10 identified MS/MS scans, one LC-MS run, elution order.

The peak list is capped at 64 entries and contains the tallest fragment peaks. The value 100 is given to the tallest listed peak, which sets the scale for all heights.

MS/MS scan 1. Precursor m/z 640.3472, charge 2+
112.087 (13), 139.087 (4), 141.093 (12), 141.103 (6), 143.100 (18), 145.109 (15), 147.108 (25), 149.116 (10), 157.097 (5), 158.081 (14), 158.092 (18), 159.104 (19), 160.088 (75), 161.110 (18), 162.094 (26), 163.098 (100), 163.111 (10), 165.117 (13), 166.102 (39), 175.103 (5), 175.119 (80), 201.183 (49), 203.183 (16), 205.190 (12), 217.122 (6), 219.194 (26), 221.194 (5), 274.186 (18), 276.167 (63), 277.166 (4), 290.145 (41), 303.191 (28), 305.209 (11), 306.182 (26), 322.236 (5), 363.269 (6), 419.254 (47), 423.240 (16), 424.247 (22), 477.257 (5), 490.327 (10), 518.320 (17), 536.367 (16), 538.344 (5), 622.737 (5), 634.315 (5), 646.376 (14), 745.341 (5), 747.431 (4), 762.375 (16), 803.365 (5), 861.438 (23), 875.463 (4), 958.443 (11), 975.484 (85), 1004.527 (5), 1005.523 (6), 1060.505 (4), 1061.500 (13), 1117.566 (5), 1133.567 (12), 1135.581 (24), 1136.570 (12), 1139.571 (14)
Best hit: (+304.21)-NVQTQETR
Reliability: 99%
Alternatives: none found
Modifications: an iTRAQ 8-plex tag on the N-terminus | Formula: C45[13C]7H90N17[15N]O19 | Cleavages seen: 6 of 7
Ions assigned: 175.119 y1+, 276.167 y2+, 634.315 y5+, 762.375 y6+, 861.438 y7+, 419.254 b1+, 518.320 b2+, 646.376 b3+, 747.431 b4+, 1004.527 b6+, 158.092 y1-NH3+, 745.341 y6-NH3+, 490.327 a2+, 112.087 imm(R-NH3), 1005.523 b6+ iso1

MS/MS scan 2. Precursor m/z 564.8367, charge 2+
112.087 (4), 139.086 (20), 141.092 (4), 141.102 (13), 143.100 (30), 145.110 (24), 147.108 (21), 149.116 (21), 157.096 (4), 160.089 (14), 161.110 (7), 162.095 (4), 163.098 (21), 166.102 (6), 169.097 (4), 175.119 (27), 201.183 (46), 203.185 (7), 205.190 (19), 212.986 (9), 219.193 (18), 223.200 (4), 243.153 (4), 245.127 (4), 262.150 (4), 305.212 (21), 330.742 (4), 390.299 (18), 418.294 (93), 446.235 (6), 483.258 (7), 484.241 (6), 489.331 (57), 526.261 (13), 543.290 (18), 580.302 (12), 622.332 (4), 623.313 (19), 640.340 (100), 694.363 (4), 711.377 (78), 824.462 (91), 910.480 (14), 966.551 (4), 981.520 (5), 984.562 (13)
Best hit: (+304.21)-LAPPPSSR
Reliability: 99%
Alternatives: none found
Modifications: an iTRAQ 8-plex tag on the N-terminus | Formula: C43[13C]7H85N14[15N]O14 | Cleavages seen: 6 of 7
Ions assigned: 175.119 y1+, 262.150 y2+, 446.235 y4+, 543.290 y5+, 640.340 y6+, 711.377 y7+, 418.294 b1+, 489.331 b2+, 245.127 y2-NH3+, 526.261 y5-NH3+, 622.332 y6-H2O+, 623.313 y6-NH3+, 390.299 a1+, 141.102 internal AP-CO, 169.097 internal AP, 112.087 imm(R-NH3), 305.212 intact tag

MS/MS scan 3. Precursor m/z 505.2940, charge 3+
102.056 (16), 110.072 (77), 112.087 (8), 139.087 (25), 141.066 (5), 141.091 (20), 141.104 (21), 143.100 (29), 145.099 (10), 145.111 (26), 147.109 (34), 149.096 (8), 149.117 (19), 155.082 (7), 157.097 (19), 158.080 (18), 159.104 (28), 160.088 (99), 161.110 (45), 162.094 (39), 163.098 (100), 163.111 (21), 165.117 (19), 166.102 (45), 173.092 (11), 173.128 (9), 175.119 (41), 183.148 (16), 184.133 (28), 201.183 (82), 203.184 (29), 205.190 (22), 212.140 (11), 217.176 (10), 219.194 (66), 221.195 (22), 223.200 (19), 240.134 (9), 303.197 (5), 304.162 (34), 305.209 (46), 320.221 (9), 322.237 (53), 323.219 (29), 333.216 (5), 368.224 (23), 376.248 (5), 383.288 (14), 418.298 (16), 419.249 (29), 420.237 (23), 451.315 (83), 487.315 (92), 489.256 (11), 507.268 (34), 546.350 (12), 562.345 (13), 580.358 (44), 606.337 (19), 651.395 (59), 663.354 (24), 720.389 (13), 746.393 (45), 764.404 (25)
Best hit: (+304.21)-DSVGTVAEK(+304.21)
Reliability: 99%
Alternatives: none found
Modifications: an iTRAQ 8-plex tag on the N-terminus and an iTRAQ 8-plex tag on K9 | Formula: C51[13C]14H112N16[15N]2O22 | Cleavages seen: 8 of 8
Ions assigned: 451.315 y1+, 580.358 y2+, 651.395 y3+, 420.237 b1+, 507.268 b2+, 606.337 b3+, 663.354 b4+, 764.404 b5+, 562.345 y2-H2O+, 489.256 b2-H2O+, 746.393 b5-H2O+, 102.056 imm(E), 305.209 intact tag

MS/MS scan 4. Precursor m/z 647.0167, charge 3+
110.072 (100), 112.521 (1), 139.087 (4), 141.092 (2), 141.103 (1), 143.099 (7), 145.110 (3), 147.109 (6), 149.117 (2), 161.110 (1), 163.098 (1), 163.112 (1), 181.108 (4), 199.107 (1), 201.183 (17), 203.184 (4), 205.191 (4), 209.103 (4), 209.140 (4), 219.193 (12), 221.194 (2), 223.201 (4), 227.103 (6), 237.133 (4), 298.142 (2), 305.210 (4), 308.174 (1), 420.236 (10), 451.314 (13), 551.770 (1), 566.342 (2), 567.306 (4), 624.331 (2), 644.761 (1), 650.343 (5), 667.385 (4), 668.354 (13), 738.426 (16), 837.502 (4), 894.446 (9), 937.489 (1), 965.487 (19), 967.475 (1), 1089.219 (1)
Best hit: (+304.21)-DFTPEAHVATDK(+304.21)
Reliability: 99%
Alternatives: none found
Modifications: an iTRAQ 8-plex tag on the N-terminus and an iTRAQ 8-plex tag on K12 | Formula: C72[13C]14H135N21[15N]2O27 | Cleavages seen: 10 of 11
Ions assigned: 451.314 y1+, 566.342 y2+, 667.385 y3+, 738.426 y4+, 837.502 y5+, 420.236 b1+, 567.306 b2+, 668.354 b3+, 894.446 b5+, 965.487 b6+, 551.770 b7++, 650.343 b3-H2O+, 937.489 a6+, 181.108 internal AH-CO, 199.107 internal TP, 209.103 internal AH, 209.140 internal HV-CO, 227.103 internal PE, 237.133 internal HV, 110.072 imm(H), 305.210 intact tag

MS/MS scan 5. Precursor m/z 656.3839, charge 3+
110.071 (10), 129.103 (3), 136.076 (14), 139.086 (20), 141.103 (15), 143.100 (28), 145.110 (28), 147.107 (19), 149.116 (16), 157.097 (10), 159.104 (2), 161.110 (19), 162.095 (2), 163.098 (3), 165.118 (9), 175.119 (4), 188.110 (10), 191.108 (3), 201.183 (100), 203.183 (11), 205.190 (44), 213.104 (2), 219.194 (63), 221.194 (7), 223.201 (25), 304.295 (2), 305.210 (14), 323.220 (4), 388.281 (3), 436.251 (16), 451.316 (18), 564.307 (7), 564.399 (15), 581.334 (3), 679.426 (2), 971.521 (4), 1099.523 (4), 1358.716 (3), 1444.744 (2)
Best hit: (+304.21)-MQK(+304.21)YEDIK(+304.21)
Reliability: 90%
Alternatives: none found
Modifications: an iTRAQ 8-plex tag on the N-terminus, an iTRAQ 8-plex tag on K3 and an iTRAQ 8-plex tag on K8 | Formula: C67[13C]21H147N20[15N]3O24S | Cleavages seen: 6 of 7
Ions assigned: 451.316 y1+, 564.399 y2+, 679.426 y3+, 971.521 y5+, 436.251 b1+, 564.307 b2+, 136.076 imm(Y), 305.210 intact tag

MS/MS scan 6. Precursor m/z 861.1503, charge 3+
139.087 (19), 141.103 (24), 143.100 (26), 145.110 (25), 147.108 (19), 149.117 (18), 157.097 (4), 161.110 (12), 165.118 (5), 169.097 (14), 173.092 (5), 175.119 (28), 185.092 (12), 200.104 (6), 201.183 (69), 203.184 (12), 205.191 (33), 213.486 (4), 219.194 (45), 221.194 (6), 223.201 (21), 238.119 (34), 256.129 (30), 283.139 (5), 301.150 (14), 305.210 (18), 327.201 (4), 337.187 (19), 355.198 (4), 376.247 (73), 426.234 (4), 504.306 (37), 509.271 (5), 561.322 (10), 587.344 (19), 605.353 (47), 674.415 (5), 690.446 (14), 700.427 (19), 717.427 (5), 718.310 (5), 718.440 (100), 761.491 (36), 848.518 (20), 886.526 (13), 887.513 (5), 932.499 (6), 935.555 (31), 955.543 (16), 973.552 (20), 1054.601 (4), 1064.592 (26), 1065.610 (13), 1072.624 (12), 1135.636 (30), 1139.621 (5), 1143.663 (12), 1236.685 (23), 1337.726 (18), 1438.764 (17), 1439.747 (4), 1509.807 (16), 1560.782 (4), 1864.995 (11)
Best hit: (+304.21)-AQTLPASVATTTAESSPGK(+304.21)R
Reliability: 99%
Alternatives: none found
Modifications: an iTRAQ 8-plex tag on the N-terminus and an iTRAQ 8-plex tag on K19 | Formula: C96[13C]14H189N31[15N]2O37 | Cleavages seen: 16 of 19
Ions assigned: 175.119 y1+, 761.491 y4+, 848.518 y5+, 935.555 y6+, 1064.592 y7+, 1135.636 y8+, 1236.685 y9+, 1337.726 y10+, 1438.764 y11+, 1509.807 y12+, 932.499 y16++, 376.247 b1+, 504.306 b2+, 605.353 b3+, 718.440 b4+, 886.526 b6+, 973.552 b7+, 1072.624 b8+, 1143.663 b9+, 587.344 b3-H2O+, 700.427 b4-H2O+, 955.543 b7-H2O+, 1054.601 b8-H2O+, 690.446 a4+, 141.103 internal PA-CO, 157.097 internal SP-CO, 169.097 internal PA, 173.092 internal AT, 185.092 internal SP, 238.119 internal PAS-H2O, 256.129 internal PAS, 355.198 internal PASV, 426.234 internal PASVA, 674.415 internal SPGK(+304.21), 305.210 intact tag

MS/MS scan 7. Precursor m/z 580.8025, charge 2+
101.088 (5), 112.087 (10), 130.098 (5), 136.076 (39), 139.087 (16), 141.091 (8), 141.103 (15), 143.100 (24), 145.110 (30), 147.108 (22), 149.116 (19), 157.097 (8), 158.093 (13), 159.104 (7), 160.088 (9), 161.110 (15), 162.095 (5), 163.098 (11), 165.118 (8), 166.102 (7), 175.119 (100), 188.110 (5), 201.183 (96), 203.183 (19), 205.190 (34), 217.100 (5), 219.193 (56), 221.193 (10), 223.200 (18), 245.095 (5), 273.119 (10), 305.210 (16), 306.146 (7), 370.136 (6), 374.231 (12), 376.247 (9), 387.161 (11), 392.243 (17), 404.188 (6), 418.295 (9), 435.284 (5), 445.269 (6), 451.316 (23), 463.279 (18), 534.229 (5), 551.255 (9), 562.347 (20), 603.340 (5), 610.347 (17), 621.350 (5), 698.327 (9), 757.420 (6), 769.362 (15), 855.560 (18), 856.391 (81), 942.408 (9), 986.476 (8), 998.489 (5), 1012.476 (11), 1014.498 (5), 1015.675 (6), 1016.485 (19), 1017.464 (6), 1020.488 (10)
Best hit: (+304.21)-SAFFNDR
Reliability: 99%
Alternatives: none found
Modifications: an iTRAQ 8-plex tag on the N-terminus | Formula: C45[13C]7H77N14[15N]O15 | Cleavages seen: 5 of 6
Ions assigned: 175.119 y1+, 404.188 y3+, 551.255 y4+, 698.327 y5+, 769.362 y6+, 392.243 b1+, 463.279 b2+, 610.347 b3+, 757.420 b4+, 986.476 b6+, 158.093 y1-NH3+, 273.119 y2-NH3+, 387.161 y3-NH3+, 534.229 y4-NH3+, 445.269 b2-H2O+, 435.284 a2+, 112.087 imm(R-NH3), 305.210 intact tag

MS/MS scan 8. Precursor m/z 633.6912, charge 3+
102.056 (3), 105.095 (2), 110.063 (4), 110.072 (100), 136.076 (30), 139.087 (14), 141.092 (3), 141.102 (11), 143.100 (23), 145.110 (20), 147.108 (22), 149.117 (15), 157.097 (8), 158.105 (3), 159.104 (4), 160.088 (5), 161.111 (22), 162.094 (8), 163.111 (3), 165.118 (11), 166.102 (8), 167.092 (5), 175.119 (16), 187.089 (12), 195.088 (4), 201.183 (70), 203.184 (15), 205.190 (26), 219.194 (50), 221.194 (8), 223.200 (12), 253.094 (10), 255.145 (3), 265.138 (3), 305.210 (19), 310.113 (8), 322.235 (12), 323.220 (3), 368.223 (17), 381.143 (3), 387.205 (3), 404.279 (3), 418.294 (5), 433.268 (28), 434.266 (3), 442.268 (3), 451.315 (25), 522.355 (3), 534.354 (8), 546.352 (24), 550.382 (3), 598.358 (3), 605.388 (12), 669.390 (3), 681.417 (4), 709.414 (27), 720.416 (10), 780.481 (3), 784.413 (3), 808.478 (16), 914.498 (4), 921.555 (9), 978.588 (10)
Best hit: (+304.21)-QLYVLGHDAM(+15.99)K(+304.21)
Reliability: 99%
Alternatives: none found
Modifications: an iTRAQ 8-plex tag on the N-terminus, oxidation on M10 and an iTRAQ 8-plex tag on K11 | Formula: C71[13C]14H139N21[15N]2O23S | Cleavages seen: 8 of 10
Ions assigned: 451.315 y1+, 669.390 y3+, 784.413 y4+, 433.268 b1+, 546.352 b2+, 709.414 b3+, 808.478 b4+, 978.588 b6+, 534.354 y2-CH4SO+, 605.388 y3-CH4SO+, 720.416 y4-CH4SO+, 914.498 y6-CH4SO+, 681.417 a3+, 310.113 internal GHD, 110.072 imm(H), 136.076 imm(Y), 305.210 intact tag

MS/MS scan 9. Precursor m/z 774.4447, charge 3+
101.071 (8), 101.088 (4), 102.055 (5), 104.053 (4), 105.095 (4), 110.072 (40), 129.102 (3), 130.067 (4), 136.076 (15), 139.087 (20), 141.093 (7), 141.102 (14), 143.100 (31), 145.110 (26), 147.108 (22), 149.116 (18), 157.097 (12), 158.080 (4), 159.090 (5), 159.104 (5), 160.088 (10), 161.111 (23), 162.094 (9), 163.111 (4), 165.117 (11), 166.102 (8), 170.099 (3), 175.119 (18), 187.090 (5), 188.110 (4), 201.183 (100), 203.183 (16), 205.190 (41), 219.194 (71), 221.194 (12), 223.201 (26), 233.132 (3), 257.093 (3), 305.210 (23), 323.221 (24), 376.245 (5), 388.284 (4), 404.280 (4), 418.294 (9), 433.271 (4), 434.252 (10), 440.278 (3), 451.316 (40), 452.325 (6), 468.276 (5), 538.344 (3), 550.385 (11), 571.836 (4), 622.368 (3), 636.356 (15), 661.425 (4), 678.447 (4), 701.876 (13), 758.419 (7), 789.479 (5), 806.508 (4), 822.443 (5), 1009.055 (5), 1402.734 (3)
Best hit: (+304.21)-EK(+304.21)FEEMIQQVK(+304.21)
Reliability: 99%
Alternatives: none found
Modifications: an iTRAQ 8-plex tag on the N-terminus, an iTRAQ 8-plex tag on K2 and an iTRAQ 8-plex tag on K11 | Formula: C83[13C]21H173N24[15N]3O29S | Cleavages seen: 8 of 10
Ions assigned: 451.316 y1+, 550.385 y2+, 678.447 y3+, 806.508 y4+, 434.252 b1+, 571.836 b4++, 636.356 b5++, 1402.734 b6+, 701.876 b6++, 758.419 b7++, 822.443 b8++, 661.425 y3-NH3+, 789.479 y4-NH3+, 101.071 imm(Q), 102.055 imm(E), 104.053 imm(M), 305.210 intact tag

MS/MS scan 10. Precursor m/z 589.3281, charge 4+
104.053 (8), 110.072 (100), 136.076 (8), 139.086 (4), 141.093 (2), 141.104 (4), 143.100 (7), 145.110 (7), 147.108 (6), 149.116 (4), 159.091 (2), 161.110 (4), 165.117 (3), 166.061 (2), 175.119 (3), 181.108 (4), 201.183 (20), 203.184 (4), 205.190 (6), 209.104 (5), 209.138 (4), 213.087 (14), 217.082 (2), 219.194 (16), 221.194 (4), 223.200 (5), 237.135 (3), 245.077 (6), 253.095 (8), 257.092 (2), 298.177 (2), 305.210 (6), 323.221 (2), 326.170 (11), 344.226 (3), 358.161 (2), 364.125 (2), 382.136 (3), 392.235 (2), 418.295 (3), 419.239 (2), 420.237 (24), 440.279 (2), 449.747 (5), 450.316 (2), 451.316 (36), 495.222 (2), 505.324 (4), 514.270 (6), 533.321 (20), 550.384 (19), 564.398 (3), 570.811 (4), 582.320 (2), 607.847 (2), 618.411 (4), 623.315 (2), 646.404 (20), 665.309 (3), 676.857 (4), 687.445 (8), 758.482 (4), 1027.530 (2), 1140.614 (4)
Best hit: (+304.21)-DLLHDELPDLMAHVK(+304.21)
Reliability: 99%
Alternatives: none found
Modifications: an iTRAQ 8-plex tag on the N-terminus and an iTRAQ 8-plex tag on K15 | Formula: C91[13C]14H172N26[15N]2O30S | Cleavages seen: 12 of 14
Ions assigned: 451.316 y1+, 550.384 y2+, 687.445 y3+, 344.226 y3++, 758.482 y4+, 607.847 y8++, 420.237 b1+, 533.321 b2+, 646.404 b3+, 392.235 b4++, 449.747 b5++, 1027.530 b6+, 514.270 b6++, 1140.614 b7+, 570.811 b7++, 676.857 b9++, 505.324 a2+, 618.411 a3+, 181.108 internal AH-CO, 209.104 internal AH, 209.138 internal HV-CO, 213.087 internal PD, 217.082 internal DE-CO, 237.135 internal HV, 245.077 internal DE, 326.170 internal LPD, 358.161 internal DEL, 364.125 internal HDE-H2O, 382.136 internal HDE, 665.309 internal PDLMAH, 104.053 imm(M), 110.072 imm(H), 305.210 intact tag

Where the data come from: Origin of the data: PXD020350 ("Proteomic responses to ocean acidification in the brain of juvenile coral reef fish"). The origin of the sample is Acanthochromis polyacanthus. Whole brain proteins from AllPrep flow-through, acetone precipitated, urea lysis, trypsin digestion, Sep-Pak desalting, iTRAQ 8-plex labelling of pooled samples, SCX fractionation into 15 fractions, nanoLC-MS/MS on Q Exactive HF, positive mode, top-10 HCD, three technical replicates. Conditions of this sample: material: whole brain; time: juvenile, 5 weeks old; extract: protein, tryptic peptides, SCX fractionated; mixed channels: control and elevated CO2 (short-term, long-term, inter-generational) for sensitive and tolerant parental phenotypes. The digestion used trypsin. What were the spectra measured on? Q Exactive HF.